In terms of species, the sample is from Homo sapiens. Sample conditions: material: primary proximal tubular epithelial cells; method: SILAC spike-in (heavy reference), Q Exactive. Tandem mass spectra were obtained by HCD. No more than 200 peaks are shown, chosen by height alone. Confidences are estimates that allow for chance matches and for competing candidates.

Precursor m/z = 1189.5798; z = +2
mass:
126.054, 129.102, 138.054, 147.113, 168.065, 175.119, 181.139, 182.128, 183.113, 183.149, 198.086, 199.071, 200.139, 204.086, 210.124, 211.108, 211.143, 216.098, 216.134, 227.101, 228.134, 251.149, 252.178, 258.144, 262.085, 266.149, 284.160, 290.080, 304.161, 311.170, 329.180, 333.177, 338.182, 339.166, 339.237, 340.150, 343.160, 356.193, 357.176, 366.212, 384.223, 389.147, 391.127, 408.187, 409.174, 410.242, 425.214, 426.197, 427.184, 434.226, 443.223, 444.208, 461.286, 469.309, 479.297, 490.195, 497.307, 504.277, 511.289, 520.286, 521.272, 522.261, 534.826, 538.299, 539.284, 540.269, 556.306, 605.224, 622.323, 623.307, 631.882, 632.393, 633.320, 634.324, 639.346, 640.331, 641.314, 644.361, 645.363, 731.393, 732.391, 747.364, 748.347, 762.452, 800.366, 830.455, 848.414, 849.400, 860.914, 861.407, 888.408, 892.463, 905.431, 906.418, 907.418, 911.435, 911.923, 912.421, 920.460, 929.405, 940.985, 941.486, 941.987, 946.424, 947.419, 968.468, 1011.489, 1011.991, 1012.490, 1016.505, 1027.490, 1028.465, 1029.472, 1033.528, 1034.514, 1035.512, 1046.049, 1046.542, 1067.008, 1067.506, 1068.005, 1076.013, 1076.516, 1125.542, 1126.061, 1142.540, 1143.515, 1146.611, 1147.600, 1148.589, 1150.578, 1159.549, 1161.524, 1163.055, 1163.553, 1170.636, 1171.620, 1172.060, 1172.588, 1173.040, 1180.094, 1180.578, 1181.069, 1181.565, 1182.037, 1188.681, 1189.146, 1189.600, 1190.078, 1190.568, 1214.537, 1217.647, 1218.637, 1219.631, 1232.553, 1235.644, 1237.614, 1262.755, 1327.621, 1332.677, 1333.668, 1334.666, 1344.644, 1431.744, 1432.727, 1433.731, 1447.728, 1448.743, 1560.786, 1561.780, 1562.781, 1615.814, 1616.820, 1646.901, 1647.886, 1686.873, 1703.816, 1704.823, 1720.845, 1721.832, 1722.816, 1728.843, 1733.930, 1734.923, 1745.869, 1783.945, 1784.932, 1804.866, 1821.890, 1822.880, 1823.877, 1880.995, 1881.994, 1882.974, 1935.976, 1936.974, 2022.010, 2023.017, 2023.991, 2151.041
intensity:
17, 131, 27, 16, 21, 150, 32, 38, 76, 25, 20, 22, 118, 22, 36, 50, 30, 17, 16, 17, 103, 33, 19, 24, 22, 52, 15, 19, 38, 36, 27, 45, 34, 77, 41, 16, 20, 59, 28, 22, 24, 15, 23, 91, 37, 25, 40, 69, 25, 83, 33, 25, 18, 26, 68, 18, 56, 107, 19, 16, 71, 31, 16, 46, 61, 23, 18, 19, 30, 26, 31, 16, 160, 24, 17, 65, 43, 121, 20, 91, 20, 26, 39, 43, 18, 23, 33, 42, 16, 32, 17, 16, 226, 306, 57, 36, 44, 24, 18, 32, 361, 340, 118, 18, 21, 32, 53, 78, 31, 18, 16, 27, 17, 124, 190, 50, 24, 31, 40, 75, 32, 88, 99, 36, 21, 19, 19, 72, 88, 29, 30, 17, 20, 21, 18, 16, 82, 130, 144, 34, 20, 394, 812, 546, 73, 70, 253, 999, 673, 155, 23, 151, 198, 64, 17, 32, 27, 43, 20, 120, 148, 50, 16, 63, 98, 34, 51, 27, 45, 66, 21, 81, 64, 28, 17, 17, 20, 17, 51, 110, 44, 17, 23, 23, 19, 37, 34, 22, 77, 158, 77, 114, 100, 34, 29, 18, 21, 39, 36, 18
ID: QVQSLTC[+57.0215]EVDALKGTN[+0.9840]ESLER
Probability correct: 0.99
Runners-up: -
Elemental formula: C97H164N28O39S | Precursor mass error: +0.8 ppm | Explained intensity: 44% | Bonds covered: 19 of 20 | Protein: Vimentin (VIM, P08670) | Residues: 322-342 | Observed mass: 2377.145 Da
Assignments:
- 1181.069: precursor-NH3^2+
- 1181.565: precursor-NH3^2+ 13C
- 1180.578: precursor-H2O^2+
- 906.418: y8
- 1218.637: y11
- 1034.514: y9
- 633.320: y5
- 1822.880: y16
- 175.119: y1
- 1333.668: y12
- 200.139: a2
- 1721.832: y15
- 504.277: y4
- 228.134: b2
- 1076.516: y19^2+ 13C
- 1432.727: y13
- 1147.600: y10
- 1076.013: y19^2+
- 1011.991: y18^2+
- 339.166: b3-NH3
- 1823.877: y16 13C
- 1067.506: y19-NH3^2+
- 426.197: b4-NH3
- 1561.780: y14
- 640.331: b6-NH3
- 1219.631: y11 13C
- 539.284: b5-NH3
- 356.193: b3
- 907.418: y8 13C
- 211.108: b2-NH3
- 1035.512: y9 13C
- 1334.666: y12 13C
- 538.299: b5-H2O
- 911.923: y16^2+
- 849.400: y7
- 1067.008: y19-H2O^2+
- 425.214: b4-H2O
- 748.347: y6
- 304.161: y2
- 210.124: b2-H2O
- 1125.542: y20^2+
- 311.170: internal-QSL-H2O
- 338.182: b3-H2O
- 1433.731: y13 13C
- 443.223: b4
- 861.407: y15^2+
- 1068.005: y19-NH3^2+ 13C
- 968.468: y17^2+
- 929.405: b8-NH3
- 1012.490: y18^2+ 13C
- 1028.465: b9-NH3
- 329.180: internal-QSL
- 912.421: y16^2+ 13C
- 634.324: y5 13C
- 391.127: internal-TC[+57.0215]E
- 1214.537: b11-NH3
- 1804.866: y16-H2O
- 262.085: internal-TC[+57.0215]
- 1562.781: y14 13C
- 947.419: b8 13C
- 1703.816: y15-H2O
- 1327.621: b12-NH3
- 198.086: internal-QS-H2O
- 290.080: internal-C[+57.0215]E
- 1143.515: b10-NH3
- 1745.869: b16
- 800.366: b7-NH3
- 2151.041: y19
- 490.195: internal-TC[+57.0215]EV
- 946.424: b8
- 1016.505: y9-H2O
- 556.306: b5
- 888.408: y8-H2O
- 1728.843: b16-NH3
- 1704.823: y15-H2O 13C
- 1029.472: b9-NH3 13C
- 639.346: b6-H2O
- 216.098: internal-QS
- 1027.490: b9-H2O
- 1344.644: b12
- 389.147: internal-C[+57.0215]EV